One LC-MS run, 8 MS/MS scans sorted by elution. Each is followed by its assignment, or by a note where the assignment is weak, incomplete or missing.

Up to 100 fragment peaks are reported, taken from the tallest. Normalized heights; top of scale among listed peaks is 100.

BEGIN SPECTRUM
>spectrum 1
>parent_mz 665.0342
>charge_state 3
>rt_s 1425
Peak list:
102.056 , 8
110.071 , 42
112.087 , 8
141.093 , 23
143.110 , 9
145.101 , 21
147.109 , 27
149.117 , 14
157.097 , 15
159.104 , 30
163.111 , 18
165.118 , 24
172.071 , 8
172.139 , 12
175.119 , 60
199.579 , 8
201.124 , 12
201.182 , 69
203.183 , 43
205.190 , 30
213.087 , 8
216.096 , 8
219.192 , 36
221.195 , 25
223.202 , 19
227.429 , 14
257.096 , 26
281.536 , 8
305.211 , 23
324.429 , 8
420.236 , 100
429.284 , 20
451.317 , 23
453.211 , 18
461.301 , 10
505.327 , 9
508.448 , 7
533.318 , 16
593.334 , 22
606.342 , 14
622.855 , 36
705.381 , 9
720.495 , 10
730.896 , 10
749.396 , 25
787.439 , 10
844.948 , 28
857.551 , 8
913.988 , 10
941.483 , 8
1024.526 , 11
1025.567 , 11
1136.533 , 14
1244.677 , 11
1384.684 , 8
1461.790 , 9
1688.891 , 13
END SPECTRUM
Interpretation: (itraq8)-DITDGNSEHLK(itraq8)R
Match probability: 99%
Annotation:
175.119 y_1
720.495 y_3
857.551 y_4
429.284 y_4^2
1244.677 y_8
622.855 y_8^2
730.896 y_10^2
787.439 y_11^2
420.236 b_1
533.318 b_2
749.396 b_4
1136.533 b_8
505.327 a_2
102.056 immonium E
110.071 immonium H
112.087 immonium R-17
305.211 whole tag

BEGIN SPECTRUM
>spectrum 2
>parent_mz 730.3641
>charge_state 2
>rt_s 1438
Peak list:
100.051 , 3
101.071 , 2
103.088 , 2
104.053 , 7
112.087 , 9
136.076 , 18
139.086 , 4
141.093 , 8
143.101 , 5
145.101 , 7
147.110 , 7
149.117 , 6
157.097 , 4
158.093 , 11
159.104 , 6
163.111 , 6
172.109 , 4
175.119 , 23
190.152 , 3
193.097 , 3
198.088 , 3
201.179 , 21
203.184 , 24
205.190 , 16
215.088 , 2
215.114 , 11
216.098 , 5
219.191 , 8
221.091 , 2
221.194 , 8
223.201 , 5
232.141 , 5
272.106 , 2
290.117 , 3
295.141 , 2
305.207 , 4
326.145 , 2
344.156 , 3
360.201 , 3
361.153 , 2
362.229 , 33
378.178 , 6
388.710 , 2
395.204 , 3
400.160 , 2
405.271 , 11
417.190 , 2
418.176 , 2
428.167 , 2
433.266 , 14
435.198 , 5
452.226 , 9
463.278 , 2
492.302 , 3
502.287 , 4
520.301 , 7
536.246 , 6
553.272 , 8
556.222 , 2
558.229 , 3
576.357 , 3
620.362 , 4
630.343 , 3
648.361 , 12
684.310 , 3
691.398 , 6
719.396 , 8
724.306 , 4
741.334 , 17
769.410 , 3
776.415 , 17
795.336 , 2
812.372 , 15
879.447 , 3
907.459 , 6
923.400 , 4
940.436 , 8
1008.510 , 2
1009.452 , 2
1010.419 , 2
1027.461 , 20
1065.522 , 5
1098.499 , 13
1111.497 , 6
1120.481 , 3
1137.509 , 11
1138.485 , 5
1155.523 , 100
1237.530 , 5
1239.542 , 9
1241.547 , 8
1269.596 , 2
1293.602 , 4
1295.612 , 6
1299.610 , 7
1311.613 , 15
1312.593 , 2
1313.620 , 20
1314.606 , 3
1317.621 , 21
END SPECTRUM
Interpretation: (itraq8)-GASQAGMTGYGR
Match probability: 99%
Annotation:
175.119 y_1
232.141 y_2
395.204 y_3
452.226 y_4
553.272 y_5
684.310 y_6
741.334 y_7
812.372 y_8
940.436 y_9
1027.461 y_10
1098.499 y_11
362.229 b_1
433.266 b_2
520.301 b_3
648.361 b_4
719.396 b_5
776.415 b_6
907.459 b_7
1008.510 b_8
1065.522 b_9
158.093 y_1-17
215.114 y_2-17
378.178 y_3-17
435.198 y_4-17
536.246 y_5-17
724.306 y_7-17
795.336 y_8-17
923.400 y_9-17
1009.452 y_10-18
502.287 b_3-18
630.343 b_4-18
405.271 a_2
492.302 a_3
620.362 a_4
691.398 a_5
193.097 int GY-28
198.088 int SQ-18
216.098 int SQ
221.091 int GY
272.106 int GMT-18
290.117 int GMT
344.156 int SQAG
361.153 int AGMT
101.071 immonium Q
104.053 immonium M
112.087 immonium R-17
136.076 immonium Y

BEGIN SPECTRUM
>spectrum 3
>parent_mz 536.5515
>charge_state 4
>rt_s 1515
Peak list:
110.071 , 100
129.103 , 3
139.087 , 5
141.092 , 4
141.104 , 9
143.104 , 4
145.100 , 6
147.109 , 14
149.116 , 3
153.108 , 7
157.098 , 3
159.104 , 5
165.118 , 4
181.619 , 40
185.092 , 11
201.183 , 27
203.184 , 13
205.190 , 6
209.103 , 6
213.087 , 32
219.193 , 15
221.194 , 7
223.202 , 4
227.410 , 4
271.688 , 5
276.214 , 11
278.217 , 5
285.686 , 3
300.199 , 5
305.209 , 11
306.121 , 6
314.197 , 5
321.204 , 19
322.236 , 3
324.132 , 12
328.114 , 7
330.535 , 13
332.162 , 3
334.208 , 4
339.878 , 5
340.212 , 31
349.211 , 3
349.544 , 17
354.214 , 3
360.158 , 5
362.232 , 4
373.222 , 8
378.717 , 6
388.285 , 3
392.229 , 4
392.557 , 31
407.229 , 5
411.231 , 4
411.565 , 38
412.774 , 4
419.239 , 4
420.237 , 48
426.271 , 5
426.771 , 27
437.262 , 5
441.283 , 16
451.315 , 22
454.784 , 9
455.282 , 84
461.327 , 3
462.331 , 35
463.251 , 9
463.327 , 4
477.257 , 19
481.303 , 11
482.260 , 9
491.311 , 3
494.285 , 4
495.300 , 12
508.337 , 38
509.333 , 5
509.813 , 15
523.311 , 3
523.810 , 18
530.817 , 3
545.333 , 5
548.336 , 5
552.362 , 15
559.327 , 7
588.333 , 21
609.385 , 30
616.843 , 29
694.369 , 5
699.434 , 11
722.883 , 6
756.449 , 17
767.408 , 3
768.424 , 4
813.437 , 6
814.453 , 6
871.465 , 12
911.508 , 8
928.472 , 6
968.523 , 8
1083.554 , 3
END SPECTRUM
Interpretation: (itraq8)-D(cam)K(itraq8)HADPDFTK(itraq8)
Match probability: 40%
Other possibilities: (itraq8)-DK(itraq8)HAD(cam)PDFTK(itraq8) 20%; (itraq8)-DK(itraq8)H(cam)ADPDFTK(itraq8) 15%
Annotation, taking the likeliest candidate:
451.315 y_1
552.362 y_2
699.434 y_3
814.453 y_4
911.508 y_5
477.257 b_1
455.282 b_2^2
523.810 b_3^2
349.544 b_3^3
559.327 b_4^2
373.222 b_4^3
616.843 b_5^2
411.565 b_5^3
722.883 b_7^2
482.260 b_7^3
328.114 int DPD
110.071 immonium H
305.209 whole tag

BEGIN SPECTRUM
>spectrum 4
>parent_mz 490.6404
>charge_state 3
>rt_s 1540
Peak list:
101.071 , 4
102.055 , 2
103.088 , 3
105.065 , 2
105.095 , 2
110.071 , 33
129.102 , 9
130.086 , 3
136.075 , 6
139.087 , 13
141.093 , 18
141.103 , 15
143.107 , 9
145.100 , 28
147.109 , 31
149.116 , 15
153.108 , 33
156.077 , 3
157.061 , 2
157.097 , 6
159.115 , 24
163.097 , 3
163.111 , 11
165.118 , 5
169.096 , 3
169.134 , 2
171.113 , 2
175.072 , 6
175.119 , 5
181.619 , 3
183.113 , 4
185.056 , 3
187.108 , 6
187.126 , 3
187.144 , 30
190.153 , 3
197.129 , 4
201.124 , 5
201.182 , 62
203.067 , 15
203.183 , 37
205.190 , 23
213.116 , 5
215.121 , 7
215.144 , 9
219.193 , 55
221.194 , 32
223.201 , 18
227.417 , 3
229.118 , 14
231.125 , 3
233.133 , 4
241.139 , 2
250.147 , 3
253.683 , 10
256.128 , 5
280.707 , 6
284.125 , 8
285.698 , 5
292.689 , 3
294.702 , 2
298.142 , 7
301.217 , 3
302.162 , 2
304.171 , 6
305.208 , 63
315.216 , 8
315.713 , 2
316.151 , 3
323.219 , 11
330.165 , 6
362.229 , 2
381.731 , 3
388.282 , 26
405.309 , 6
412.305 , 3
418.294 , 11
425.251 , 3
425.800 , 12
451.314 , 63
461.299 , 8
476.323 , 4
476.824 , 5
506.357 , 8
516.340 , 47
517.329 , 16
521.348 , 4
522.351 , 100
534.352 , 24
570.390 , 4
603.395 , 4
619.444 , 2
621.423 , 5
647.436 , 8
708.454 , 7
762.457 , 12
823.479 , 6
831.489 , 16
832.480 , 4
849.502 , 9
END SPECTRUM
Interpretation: K(itraq8)TLDSVAK(itraq8)
Match probability: 75%
Other possibilities: (itraq8)-KTLDSVAK(itraq8) 10%
Annotation, taking the likeliest candidate:
451.314 y_1
522.351 y_2
621.423 y_3
708.454 y_4
823.479 y_5
534.352 b_2
647.436 b_3
762.457 b_4
381.731 b_4^2
849.502 b_5
425.251 b_5^2
516.340 b_2-18
517.329 b_2-17
315.216 b_3-18^2
315.713 b_3-17^2
831.489 b_5-18
832.480 b_5-17
405.309 a_1
506.357 a_2
619.444 a_3
316.151 int LDS
330.165 int TLD

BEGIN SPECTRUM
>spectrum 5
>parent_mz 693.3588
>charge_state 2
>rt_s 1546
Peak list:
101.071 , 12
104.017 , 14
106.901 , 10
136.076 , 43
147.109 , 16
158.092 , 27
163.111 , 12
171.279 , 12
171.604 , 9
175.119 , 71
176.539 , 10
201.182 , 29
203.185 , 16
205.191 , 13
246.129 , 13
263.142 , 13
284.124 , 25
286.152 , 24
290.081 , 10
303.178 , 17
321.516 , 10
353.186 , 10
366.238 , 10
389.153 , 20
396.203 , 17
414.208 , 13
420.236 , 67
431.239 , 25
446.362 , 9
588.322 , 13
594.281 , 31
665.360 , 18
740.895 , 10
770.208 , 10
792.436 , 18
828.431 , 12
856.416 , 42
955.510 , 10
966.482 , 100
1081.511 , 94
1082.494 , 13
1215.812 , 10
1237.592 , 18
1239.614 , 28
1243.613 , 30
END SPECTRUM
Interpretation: (itraq8)-DC(pam)VYVQQR
Match probability: 90%
Annotation:
175.119 y_1
303.178 y_2
431.239 y_3
792.436 y_6
966.482 y_7
420.236 b_1
594.281 b_2
856.416 b_4
158.092 y_1-17
286.152 y_2-17
414.208 y_3-17
665.360 a_3
101.071 immonium Q
136.076 immonium Y

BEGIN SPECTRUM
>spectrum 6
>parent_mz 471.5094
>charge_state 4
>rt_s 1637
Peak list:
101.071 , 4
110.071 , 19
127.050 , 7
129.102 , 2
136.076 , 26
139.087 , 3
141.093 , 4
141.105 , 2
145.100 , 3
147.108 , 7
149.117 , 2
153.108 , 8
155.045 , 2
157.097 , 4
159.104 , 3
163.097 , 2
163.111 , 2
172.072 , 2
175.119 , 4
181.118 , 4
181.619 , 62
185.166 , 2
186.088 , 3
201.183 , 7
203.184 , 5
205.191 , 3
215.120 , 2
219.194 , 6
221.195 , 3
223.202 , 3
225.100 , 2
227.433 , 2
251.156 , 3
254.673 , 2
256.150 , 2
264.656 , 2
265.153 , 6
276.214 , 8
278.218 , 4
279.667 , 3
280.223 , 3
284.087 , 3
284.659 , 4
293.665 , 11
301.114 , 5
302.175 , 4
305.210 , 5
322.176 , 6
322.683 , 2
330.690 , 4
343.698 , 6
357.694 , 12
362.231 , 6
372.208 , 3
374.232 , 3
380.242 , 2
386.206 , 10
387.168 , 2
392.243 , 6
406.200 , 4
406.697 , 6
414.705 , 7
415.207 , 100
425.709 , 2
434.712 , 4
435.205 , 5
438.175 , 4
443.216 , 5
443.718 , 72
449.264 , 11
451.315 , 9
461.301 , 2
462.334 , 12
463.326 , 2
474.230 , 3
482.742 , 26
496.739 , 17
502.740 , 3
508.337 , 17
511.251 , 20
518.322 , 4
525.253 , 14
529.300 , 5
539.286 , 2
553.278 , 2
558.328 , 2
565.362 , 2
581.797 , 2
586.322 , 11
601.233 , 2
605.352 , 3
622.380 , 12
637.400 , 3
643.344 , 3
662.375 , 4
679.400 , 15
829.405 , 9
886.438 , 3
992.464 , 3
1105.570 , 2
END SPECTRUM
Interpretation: no peptide assigned

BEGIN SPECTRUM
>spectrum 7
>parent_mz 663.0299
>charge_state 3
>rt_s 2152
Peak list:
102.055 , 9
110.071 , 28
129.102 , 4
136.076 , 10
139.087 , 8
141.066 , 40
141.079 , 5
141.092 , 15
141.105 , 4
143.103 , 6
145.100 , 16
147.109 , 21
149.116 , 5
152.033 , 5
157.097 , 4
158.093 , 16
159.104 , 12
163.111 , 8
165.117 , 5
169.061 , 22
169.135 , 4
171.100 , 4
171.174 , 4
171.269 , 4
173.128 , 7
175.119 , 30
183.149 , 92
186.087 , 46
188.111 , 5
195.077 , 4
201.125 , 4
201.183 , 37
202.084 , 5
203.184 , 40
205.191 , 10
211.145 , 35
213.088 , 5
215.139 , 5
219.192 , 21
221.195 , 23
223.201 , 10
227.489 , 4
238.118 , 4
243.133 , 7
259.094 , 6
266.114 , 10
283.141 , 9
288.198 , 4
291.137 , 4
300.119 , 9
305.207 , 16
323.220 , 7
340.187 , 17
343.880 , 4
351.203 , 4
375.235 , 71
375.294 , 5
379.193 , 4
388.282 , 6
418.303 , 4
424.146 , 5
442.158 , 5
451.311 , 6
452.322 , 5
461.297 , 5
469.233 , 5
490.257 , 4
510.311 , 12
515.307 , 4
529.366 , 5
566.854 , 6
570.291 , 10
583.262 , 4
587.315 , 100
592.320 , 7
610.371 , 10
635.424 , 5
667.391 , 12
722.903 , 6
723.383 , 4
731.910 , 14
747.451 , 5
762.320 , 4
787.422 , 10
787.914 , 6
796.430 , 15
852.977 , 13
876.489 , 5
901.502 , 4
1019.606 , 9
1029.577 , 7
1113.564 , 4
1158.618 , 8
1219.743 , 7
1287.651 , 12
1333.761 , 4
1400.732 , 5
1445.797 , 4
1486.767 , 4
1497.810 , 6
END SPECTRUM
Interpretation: ANPLEENSLK(itraq8)PDSLR
Match probability: 99%
Annotation:
175.119 y_1
288.198 y_2
375.235 y_3
490.257 y_4
587.315 y_5
1019.606 y_6
510.311 y_6^2
566.854 y_7^2
1219.743 y_8
610.371 y_8^2
1333.761 y_9
667.391 y_9^2
731.910 y_10^2
796.430 y_11^2
852.977 y_12^2
901.502 y_13^2
186.087 b_2
283.141 b_3
1497.810 b_11
570.291 y_5-17
1445.797 y_10-17
722.903 y_10-18^2
787.422 y_11-18^2
787.914 y_11-17^2
169.061 b_2-17
266.114 b_3-17
379.193 b_4-17
158.093 a_2
300.119 int PDS
340.187 int PLE
469.233 int PLEE
102.055 immonium E

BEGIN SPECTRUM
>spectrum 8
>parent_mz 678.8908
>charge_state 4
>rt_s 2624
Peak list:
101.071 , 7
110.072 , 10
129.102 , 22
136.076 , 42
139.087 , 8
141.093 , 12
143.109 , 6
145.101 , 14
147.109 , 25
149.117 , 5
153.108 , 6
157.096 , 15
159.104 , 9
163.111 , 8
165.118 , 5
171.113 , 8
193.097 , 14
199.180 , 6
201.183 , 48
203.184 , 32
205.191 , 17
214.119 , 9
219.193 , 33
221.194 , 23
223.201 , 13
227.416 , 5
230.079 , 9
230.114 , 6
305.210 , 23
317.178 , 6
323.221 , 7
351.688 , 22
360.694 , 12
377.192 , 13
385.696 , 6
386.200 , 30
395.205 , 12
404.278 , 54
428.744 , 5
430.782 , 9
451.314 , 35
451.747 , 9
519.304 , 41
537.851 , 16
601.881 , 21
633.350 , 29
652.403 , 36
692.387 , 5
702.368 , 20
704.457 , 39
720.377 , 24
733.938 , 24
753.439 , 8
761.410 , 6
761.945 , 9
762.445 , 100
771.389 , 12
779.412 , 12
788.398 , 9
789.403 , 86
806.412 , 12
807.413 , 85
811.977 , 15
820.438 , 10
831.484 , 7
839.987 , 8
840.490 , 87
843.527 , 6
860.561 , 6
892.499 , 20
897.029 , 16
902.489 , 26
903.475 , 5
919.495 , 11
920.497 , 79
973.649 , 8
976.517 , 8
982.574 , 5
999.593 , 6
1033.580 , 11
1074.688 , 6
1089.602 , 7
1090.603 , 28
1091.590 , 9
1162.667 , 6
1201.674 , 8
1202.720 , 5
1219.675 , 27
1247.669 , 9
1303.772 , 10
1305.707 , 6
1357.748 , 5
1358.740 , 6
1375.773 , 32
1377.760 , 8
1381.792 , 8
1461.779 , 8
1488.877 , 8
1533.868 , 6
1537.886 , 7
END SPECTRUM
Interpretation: (itraq8)-VN(deam)NSSLIGVGYTQTLRPGVK(itraq8)
Match probability: 95%
Annotation:
451.314 y_1
704.457 y_4
860.561 y_5
430.782 y_5^2
973.649 y_6
1074.688 y_7
537.851 y_7^2
601.881 y_8^2
652.403 y_9^2
733.938 y_10^2
762.445 y_11^2
811.977 y_12^2
840.490 y_13^2
897.029 y_14^2
404.278 b_1
519.304 b_2
633.350 b_3
720.377 b_4
807.413 b_5
920.497 b_6
1033.580 b_7
1090.603 b_8
843.527 y_5-17
753.439 y_11-18^2
831.484 y_13-18^2
702.368 b_4-18
789.403 b_5-18
902.489 b_6-18
903.475 b_6-17
692.387 a_4
892.499 a_6
129.102 int GV-28
157.096 int GV
171.113 int IG
214.119 int GVG
230.114 int TQ
101.071 immonium Q
136.076 immonium Y
305.210 whole tag

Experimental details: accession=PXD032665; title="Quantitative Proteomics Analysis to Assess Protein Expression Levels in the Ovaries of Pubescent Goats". The specimen is from Capra hircus. Sample details: strain: Anhui white goat; material: ovary; itraq mix: prepubertal and pubertal ovaries. Proteins were proteolysed with trypsin. These spectra were measured on Q Exactive HF.